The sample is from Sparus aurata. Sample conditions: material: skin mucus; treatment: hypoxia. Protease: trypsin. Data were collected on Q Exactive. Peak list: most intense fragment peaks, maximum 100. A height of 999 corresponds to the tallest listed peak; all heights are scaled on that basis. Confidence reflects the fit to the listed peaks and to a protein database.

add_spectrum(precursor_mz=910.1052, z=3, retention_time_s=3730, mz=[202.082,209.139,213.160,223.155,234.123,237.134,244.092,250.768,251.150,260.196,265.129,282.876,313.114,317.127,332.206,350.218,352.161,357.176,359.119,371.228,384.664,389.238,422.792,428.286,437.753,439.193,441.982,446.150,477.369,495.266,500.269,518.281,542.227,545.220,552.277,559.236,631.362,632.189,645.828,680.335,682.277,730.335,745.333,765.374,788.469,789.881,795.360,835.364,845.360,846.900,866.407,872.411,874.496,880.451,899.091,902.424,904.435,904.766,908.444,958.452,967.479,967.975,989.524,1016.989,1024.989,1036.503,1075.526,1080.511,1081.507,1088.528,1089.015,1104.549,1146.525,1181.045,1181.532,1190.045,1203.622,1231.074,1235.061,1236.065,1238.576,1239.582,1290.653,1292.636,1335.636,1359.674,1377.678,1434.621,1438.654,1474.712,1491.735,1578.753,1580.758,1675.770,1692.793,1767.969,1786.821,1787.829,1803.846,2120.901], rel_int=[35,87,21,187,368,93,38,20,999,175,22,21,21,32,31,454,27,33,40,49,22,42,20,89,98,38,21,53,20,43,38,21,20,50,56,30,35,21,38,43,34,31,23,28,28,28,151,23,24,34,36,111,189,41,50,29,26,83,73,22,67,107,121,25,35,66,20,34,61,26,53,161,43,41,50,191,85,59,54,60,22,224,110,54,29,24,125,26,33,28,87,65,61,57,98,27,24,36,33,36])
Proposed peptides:
* IHVSDQDLQNSNSSVDDSRLEELK (prob. 0.99)
Mods: none
Chemical formula: C111H182N34O46
Monoisotopic mass: 2727.2947 Da
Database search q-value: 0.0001
Protein: E1 ubiquitin-activating enzyme (uba1, A0A671UQN0)
Protein positions: 840-863
Order taken from the database: S18-R19, L23-K24
Annotation: 202.082: int NS, 209.139: int HV-CO, 223.155: a2, 237.134: int HV, 244.092: int DQ, 251.150: b2, 260.196: y2, 332.206: b3-H2O, 350.218: b3, 357.176: int QDL, 359.119: int DQD, 371.228: y3-H2O, 389.238: y3, 437.753: y7^2, 439.193: int HVSD, 446.150: int SDQD, 495.266: y8^2, 500.269: y4-H2O, 518.281: y4, 552.277: b5, 631.362: y5, 645.828: y11^2, 680.335: b6, 789.881: y14^2, 795.360: b7, 846.900: y15^2, 872.411: y23^3, 874.496: y7, 880.451: a8, 902.424: y16-NH3^2, 904.435: precursor-NH3^3, 904.766: precursor-NH3^3 iso1, 908.444: b8, 967.479: y17^2, 967.975: y17^2 iso1, 989.524: y8, 1024.989: y18^2, 1036.503: b9, 1080.511: y19-NH3^2, 1089.015: y19^2, 1104.549: y9, 1146.525: y20^2, 1181.045: y21-H2O^2, 1181.532: y21-NH3^2, 1190.045: y21^2, 1203.622: y10, 1231.074: y22-NH3^2, 1235.061: b22^2, 1239.582: y22^2, 1290.653: y11, 1359.674: y12-H2O, 1377.678: y12, 1438.654: b13, 1474.712: y13-NH3, 1491.735: y13, 1578.753: y14, 1675.770: y15-NH3, 1692.793: y15, 1803.846: y16-NH3